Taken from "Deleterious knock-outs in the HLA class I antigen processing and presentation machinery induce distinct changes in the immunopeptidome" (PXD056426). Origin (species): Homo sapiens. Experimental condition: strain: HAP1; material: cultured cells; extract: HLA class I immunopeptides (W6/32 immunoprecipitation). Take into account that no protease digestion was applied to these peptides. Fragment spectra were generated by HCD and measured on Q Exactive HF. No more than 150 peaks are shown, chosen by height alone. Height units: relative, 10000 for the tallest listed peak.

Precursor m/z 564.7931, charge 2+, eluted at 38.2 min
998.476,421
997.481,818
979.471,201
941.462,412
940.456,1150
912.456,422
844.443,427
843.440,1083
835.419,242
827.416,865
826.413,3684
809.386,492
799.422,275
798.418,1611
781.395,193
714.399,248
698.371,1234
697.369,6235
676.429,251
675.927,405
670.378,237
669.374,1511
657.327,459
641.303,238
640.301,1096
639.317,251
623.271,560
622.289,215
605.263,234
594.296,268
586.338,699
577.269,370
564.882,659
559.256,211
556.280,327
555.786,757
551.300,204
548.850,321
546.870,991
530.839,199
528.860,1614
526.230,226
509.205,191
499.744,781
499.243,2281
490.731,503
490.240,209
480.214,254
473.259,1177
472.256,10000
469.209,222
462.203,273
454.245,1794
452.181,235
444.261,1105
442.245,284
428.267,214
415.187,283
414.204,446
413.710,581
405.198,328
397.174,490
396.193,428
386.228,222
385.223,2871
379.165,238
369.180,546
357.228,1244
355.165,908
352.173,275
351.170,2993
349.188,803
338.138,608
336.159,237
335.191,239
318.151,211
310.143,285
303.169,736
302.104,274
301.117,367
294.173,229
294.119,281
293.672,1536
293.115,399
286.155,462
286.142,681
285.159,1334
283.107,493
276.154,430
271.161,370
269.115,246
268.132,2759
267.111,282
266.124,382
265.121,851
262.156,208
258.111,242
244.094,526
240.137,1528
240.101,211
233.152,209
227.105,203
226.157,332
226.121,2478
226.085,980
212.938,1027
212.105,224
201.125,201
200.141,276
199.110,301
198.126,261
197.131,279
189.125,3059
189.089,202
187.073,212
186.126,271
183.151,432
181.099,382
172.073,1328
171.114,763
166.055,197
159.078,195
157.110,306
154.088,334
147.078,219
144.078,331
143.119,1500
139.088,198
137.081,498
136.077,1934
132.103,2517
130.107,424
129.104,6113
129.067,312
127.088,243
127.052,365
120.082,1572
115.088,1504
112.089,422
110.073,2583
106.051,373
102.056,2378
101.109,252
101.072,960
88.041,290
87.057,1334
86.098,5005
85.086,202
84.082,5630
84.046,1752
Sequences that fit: {"REVSPQENGL": "99%"}
Calculated mass: 1127.5571 Da | Precursor error: +12.9 ppm | Matched intensity: 58% | Backbone bonds with an ion: 8 of 9 | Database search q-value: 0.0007 | Taxon: Homo sapiens | Stretches of unproven order: R1-E2
Peak annotations: Imm-E-H2O at 84.046, Imm-L/I at 86.098, Imm-N at 87.057, Imm-Q at 101.072, Imm-E at 102.056, Imm-R-NH3 at 112.089, y1 at 132.103, int NG-CO at 144.078, y2-H2O at 171.114, int NG at 172.073, y2 at 189.125, int PQ-CO at 198.126, int EN-H2O at 226.085, int PQ at 226.121, int QE-H2O at 240.101, int EN at 244.094, int QE at 258.111, b5-H2O 2+ at 276.154, int ENG-H2O at 283.107, b5 2+ at 285.159, y3-NH3 at 286.142, b2 at 286.155, int ENG at 301.117, y3 at 303.169, b6 2+ at 349.188, int PQE at 355.165, a3 at 357.228, b3 at 385.223, b3 M+1 at 386.228, b7-NH3 2+ at 405.198, b7 2+ at 413.710, y4-H2O at 414.204, y4-NH3 at 415.187, a4 at 444.261, b4-H2O at 454.245, int PQEN at 469.209, b4 at 472.256, b4 M+1 at 473.259, b9-H2O 2+ at 490.240, b9-NH3 2+ at 490.731, b9 2+ at 499.243, b9 2+ M+1 at 499.744, int PQENG at 526.230, b5-H2O at 551.300, precursor-H2O 2+ at 555.786, precursor-NH3 2+ at 556.280, y6-H2O at 639.317, y6-NH3 at 640.301, y6-NH3 M+1 at 641.303, y6 at 657.327, a6 at 669.374, a6 M+1 at 670.378, b6 at 697.369, b6 M+1 at 698.371, a7 at 798.418, a7 M+1 at 799.422, b7-NH3 at 809.386, b7 at 826.413, b7 M+1 at 827.416, a8 at 912.456, b8 at 940.456, b8 M+1 at 941.462, b9-H2O at 979.471, b9 at 997.481, b9 M+1 at 998.476